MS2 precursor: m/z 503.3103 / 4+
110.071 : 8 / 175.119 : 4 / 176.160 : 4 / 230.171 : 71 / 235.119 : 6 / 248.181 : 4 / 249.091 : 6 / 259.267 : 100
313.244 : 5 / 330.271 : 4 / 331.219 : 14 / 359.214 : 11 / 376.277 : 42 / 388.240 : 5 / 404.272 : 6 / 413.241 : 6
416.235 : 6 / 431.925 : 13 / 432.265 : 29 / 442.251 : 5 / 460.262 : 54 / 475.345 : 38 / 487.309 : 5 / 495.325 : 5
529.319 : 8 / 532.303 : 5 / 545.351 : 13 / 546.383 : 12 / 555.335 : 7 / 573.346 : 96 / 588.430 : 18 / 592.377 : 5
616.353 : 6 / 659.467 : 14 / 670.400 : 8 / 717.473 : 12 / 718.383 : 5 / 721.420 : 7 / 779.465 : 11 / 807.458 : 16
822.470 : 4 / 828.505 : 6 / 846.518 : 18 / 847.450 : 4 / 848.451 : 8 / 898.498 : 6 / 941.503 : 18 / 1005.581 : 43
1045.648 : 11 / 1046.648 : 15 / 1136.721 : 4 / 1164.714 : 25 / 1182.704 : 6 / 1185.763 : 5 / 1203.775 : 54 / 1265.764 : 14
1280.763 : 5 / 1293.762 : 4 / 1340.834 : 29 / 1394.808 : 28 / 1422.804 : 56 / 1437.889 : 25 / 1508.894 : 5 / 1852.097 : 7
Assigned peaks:
376.277 y1 +K[TMT6plex]
475.345 y2 +V
588.430 y3 +I
717.473 y4 +E
846.518 y5 +E
1203.775 y6 +K[TMT6plex]
1340.834 y7 +H
1437.889 y8 +P
359.214 b1 +[TMT6plex]-E
460.262 b2 +T
573.346 b3 +L
670.400 b4 +P
807.458 b5 +H
1164.714 b6 +K[TMT6plex]
1293.762 b7 +E
431.925 b7(3+)
1422.804 b8 +E
828.505 y5-18
1185.763 y6-18
442.251 b2-18
555.335 b3-18
331.219 a1
432.265 a2
545.351 a3
779.465 a5
1136.721 a6
1265.764 a7
1394.808 a8
235.119 PH internal
487.309 K[TMT6plex]E internal
495.325 HK[TMT6plex] internal
592.377 PHK[TMT6plex] internal
616.353 K[TMT6plex]EE internal
721.420 PHK[TMT6plex]E internal
110.071 H immonium
230.171 whole tag
Ranking:
- [TMT6plex]-ETLPHK[TMT6plex]EEIVK[TMT6plex] | almost certain
Modified residues: a TMT 6/10/11-plex tag on the N-terminus, a TMT 6/10/11-plex tag on K6 and a TMT 6/10/11-plex tag on K11 | Calculated mass: 2009.2130 Da | Mass error: -0.4 ppm | Matched intensity: 70% | Bonds covered: 10 of 10 | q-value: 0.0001 | Protein match: Uncharacterized RNA methyltransferase YfjO (yfjO, O31545) | Precursor neutral mass: 2009.212 Da | Order taken from the database: none

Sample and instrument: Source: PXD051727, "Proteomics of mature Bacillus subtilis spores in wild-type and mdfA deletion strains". Organism of origin: Bacillus subtilis PY79. The digest was prepared with trypsin. Measured on Orbitrap Fusion.